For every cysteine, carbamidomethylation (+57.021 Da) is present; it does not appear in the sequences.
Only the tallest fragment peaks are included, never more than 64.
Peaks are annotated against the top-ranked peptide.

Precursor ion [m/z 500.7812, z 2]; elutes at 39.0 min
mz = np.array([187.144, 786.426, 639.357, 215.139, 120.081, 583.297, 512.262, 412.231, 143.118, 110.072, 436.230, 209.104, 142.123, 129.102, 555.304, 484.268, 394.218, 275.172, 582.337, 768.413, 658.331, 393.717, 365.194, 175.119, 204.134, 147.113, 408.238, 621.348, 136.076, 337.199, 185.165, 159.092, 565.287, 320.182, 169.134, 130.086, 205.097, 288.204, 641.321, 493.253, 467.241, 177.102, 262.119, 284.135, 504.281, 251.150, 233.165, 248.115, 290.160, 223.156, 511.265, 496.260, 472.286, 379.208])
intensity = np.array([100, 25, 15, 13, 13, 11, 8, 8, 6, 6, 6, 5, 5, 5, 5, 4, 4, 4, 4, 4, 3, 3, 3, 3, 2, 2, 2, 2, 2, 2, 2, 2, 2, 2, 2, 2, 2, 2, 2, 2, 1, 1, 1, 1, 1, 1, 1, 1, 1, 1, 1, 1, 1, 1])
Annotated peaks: 147.11 y1+ +K, 204.13 y2+ +G, 275.17 y3+ +A, 412.23 y4+ +H, 582.34 y6+ +GL, 639.36 y7+ +G, 320.18 y7++, 786.43 y8+ +F, 393.72 y8++, 215.14 b2+ +TI, 129.10 y1-H2O+, 130.09 y1-NH3+, 394.22 y4-H2O+, 187.14 a2+, 177.10 FG-CO internal, 205.10 FG internal, 209.10 HA internal, 223.16 LH-CO internal, 251.15 LH internal, 262.12 FGG internal, 365.19 GGLH internal, 379.21 GLHA internal, 110.07 imm H, 120.08 imm F
Putative peptide: TIFGGLHAGK [confident]
Monoisotopic mass: 999.5502 Da
Species: Homo sapiens

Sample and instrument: The sample comes from Homo sapiens. Ion dissociation was performed by HCD.